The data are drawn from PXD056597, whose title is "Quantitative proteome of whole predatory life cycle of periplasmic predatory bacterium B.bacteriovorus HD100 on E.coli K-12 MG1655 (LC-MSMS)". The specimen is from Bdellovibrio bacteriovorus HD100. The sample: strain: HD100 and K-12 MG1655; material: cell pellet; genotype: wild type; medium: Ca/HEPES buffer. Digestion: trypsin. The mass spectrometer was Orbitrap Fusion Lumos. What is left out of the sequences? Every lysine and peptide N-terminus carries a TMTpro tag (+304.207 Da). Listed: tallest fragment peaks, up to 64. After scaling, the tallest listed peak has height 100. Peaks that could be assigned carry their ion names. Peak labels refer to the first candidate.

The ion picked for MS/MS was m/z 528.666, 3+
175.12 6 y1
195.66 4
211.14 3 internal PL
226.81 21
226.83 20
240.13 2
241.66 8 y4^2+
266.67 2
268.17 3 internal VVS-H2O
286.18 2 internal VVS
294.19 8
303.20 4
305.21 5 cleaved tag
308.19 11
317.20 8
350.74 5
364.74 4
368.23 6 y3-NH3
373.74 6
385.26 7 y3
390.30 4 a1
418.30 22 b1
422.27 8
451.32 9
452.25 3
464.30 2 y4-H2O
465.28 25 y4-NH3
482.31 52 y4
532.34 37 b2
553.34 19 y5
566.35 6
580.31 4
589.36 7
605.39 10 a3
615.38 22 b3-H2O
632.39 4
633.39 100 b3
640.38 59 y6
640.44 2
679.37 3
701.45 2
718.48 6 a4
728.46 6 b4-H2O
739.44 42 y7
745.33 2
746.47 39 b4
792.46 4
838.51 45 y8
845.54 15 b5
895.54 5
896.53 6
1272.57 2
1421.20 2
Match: INTIVVSAPPLR
Certainty: near certain, 99%
Mods: only the fixed ones; Theoretical neutral mass: 1582.9731 Da; Matched intensity: 77%; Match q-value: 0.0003